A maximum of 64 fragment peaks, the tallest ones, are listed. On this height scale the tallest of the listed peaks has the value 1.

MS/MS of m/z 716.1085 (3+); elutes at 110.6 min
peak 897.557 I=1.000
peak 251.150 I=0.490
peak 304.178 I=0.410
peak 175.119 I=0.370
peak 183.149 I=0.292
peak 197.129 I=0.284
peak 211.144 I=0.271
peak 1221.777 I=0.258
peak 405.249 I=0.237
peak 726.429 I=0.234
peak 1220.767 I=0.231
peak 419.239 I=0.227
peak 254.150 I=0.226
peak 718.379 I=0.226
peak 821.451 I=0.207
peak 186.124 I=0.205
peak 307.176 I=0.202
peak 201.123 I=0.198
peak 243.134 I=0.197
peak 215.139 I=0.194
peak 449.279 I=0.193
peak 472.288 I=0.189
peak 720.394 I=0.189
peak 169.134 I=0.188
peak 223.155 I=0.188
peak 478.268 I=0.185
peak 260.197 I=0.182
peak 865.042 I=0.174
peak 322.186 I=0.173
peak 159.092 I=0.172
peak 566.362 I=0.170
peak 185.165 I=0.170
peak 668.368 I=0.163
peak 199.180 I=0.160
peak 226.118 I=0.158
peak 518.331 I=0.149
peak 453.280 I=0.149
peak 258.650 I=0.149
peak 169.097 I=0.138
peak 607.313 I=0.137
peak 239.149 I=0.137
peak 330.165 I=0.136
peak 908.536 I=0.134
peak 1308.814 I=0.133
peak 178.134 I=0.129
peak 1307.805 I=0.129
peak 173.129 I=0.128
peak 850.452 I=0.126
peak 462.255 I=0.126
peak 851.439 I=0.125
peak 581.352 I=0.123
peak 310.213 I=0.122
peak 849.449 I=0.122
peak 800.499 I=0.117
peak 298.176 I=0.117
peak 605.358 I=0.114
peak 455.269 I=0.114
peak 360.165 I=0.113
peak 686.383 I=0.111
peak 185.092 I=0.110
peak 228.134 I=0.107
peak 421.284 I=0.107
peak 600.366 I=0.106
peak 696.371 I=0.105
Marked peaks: 175.12: y_1, 472.29: y_4, 800.50: y_7, 897.56: y_8, 449.28: y_8^2, 1220.77: y_11, 1307.81: y_12, 251.15: b_2, 322.19: b_3, 419.24: b_4, 258.65: b_5^2, 307.18: b_6^2, 726.43: b_7, 228.13: y_4-NH3^2, 304.18: b_3-H2O, 908.54: b_9-H2O, 223.16: a_2, 298.18: internal LSP, 405.25: internal PPPL, 421.28: internal PPLL, 518.33: internal PPPLL, 1221.78: y_11+i, 1308.81: y_12+i
Putative IDs:
- HLAPPPLLSPLLPSIKPTVR | 99%
Modified residues: none; Mass error: -0.1 ppm; Explained intensity: 45%; Bonds covered: 12 of 19; Protein's organism: Homo sapiens; Measured neutral mass: 2145.304 Da; Order taken from the database: H1-L2, P10-L12, S14-K16, P17-V19

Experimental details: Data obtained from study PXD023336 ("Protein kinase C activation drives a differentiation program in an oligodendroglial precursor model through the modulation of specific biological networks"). The sample material stems from Homo sapiens. Enzyme: trypsin. Tandem mass spectra were obtained on Q Exactive by means of HCD fragmentation.